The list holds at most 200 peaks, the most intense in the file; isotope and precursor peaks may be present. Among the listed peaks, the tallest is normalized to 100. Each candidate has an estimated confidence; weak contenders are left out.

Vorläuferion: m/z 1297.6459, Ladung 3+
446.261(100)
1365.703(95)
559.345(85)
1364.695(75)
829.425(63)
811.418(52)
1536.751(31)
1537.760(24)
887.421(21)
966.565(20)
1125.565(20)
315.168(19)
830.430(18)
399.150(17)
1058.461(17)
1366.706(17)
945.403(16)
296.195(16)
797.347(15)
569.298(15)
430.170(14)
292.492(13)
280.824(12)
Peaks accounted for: 446.261 y4, 1365.703 y12 isotope, 559.345 y5, 1364.695 y12, 829.425 b8, 811.418 b8-H2O, 1536.751 y14, 1537.760 y14 isotope, 966.565 y8, 1125.565 b11, 315.168 y3-H2O, 830.430 b8 isotope, 399.150 DPGE internal, 1366.706 y12 2nd isotope, 296.195 b3-H2O, 569.298 b6-H2O
Plausible peptides:
  LTVADSLEPAQFEENEIVIQQGDPGEDFFIILEGK: 60%

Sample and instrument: Biological source: Trichoplax sp. H2. Sample details: material: whole animals. Proteins were digested with trypsin. Run on Q Exactive, fragmented with HCD.